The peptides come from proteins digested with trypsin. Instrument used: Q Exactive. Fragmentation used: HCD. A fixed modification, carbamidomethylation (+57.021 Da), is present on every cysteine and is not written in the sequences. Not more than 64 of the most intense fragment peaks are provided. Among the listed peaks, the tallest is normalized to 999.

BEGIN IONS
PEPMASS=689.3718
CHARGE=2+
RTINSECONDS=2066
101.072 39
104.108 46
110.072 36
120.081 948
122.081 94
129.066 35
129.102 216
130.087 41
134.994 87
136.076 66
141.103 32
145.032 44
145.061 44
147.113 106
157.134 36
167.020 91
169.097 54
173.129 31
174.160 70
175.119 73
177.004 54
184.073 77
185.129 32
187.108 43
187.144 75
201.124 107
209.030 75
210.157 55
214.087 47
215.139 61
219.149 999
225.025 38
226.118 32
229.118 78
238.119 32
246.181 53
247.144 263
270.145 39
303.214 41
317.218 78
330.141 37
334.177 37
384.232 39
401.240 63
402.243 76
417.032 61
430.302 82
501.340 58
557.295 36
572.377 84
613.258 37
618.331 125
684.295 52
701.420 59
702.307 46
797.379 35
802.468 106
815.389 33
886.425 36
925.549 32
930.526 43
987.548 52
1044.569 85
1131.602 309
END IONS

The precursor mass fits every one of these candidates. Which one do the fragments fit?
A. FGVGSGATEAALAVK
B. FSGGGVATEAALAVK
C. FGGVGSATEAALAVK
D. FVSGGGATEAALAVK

Select D (FVSGGGATEAALAVK).

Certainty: 0.99
Peaks accounted for: 219.15 = a2; 120.08 = immonium F; 1131.60 = y13; 247.14 = b2; 129.10 = y1-H2O; 802.47 = y8; 147.11 = y1; 1044.57 = y12; 572.38 = y6; 430.30 = y4; 317.22 = y3; 701.42 = y7; 501.34 = y5; 169.10 = int(VS-H2O); 246.18 = y2; 987.55 = y11; 145.06 = int(SG); 187.11 = int(VS); 930.53 = y10; 130.09 = y1-NH3; 101.07 = int(GA-CO); 334.18 = b3; 157.13 = int(AL-CO); 557.30 = y13-H2O++; 129.07 = int(GA); 185.13 = int(AL)